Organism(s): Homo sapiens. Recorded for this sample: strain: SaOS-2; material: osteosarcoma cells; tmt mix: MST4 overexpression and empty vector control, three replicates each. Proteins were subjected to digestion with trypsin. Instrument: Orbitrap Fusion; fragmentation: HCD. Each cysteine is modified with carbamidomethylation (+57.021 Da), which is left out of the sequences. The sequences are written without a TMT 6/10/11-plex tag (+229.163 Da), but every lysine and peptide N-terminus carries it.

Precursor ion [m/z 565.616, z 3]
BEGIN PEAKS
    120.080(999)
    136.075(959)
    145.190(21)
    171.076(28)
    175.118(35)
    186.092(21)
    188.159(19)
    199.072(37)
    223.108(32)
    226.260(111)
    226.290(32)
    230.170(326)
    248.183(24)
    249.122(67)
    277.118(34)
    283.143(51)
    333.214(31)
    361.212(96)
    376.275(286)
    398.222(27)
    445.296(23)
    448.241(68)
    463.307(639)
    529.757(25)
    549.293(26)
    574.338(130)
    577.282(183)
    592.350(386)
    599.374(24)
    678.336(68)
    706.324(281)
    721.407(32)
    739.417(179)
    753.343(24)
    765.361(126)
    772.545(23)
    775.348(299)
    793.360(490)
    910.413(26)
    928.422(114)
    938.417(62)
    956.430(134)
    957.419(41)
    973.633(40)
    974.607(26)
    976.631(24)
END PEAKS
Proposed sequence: MSEESYFESK
Conf.: almost certain
Could also be: n/a
Modifications: only the fixed ones; Elemental formula: C69[13C]8H117N13[15N]2O25S; Theoretical neutral mass: 1693.8275 Da; Share of listed intensity explained: 90%; Cleavages seen: 9 of 9; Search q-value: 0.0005; Protein: Isoform ZAKbeta of Mitogen-activated protein kinase kinase kinase 20 (MAP3K20, Q9NYL2-2); Position in protein: 338-347; Protein's organism: Homo sapiens; Measured neutral mass: 1693.826 Da; Order not shown by the fragments: none
Matched peaks: 120.080 = imm F, 136.075 = imm Y, 463.307 = y2, 793.360 = b5, 592.350 = y3, 230.170 = whole tag, 775.348 = b5-H2O, 376.275 = y1, 706.324 = b4, 577.282 = b3, 739.417 = y4, 956.430 = b6, 574.338 = y3-H2O, 765.361 = a5, 928.422 = a6, 361.212 = b1, 448.241 = b2, 678.336 = a4, 249.122 = int FE-CO, 938.417 = b6-H2O, 277.118 = int FE, 721.407 = y4-H2O, 333.214 = a1, 549.293 = a3, 445.296 = y2-H2O